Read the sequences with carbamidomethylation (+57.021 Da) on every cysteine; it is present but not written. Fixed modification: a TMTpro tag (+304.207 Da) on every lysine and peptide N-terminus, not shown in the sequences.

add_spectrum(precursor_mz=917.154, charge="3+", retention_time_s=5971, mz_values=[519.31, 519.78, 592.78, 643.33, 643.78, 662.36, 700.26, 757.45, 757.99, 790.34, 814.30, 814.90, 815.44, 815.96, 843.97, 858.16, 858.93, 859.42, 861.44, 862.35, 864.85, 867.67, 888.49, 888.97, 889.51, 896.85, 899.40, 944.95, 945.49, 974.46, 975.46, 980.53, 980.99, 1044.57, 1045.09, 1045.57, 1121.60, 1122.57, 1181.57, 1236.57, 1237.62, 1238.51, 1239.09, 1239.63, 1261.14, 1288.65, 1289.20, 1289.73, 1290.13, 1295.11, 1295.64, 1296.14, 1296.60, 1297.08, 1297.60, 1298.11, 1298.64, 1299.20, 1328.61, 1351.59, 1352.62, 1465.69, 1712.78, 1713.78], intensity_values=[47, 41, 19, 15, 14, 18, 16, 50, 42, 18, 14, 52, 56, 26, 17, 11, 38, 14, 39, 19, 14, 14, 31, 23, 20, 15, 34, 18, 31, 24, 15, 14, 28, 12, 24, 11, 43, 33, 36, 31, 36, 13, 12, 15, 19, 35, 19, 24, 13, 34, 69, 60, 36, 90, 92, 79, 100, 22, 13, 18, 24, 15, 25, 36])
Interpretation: KGQDFTLDDFLAQMEQVR (prob. 0.99)
Mods: only the fixed ones
Chemical formula: C109[13C]14H195N27[15N]4O37S
Matched intensity: 33%
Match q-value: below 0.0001
Protein match: Signal recognition particle protein (ffh, A0A291QGU9)
Residues: 329-346
Protein's organism: Streptomyces formicae
Marked peaks:
ion	m/z
b9^2+	815.44
b8^2+	757.45
b4^2+	519.31
y9	1121.60
y7	861.44
b17^2+	1288.65
y9 iso1	1122.57
y10	1236.57
b10^2+	888.49
b11^2+	945.49
b12^2+	980.99
y14	1712.78
y8	974.46
b5^2+	592.78
y7 iso1	862.35
y11	1351.59
y6	790.34
y5	662.36
b7^2+	700.26
y8 iso1	975.46
b6^2+	643.33
b13^2+	1044.57
b16^2+	1239.09

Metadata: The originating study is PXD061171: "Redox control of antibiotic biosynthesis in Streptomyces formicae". The sample material stems from Streptomyces formicae. Recorded for this sample: material: whole-cell biomass; medium: SFM agar; time: 5 days growth. Enzyme: trypsin. Tandem mass spectra were obtained on Orbitrap Eclipse by means of CID fragmentation. MS2 resolution: low (0.5 m/z tolerance).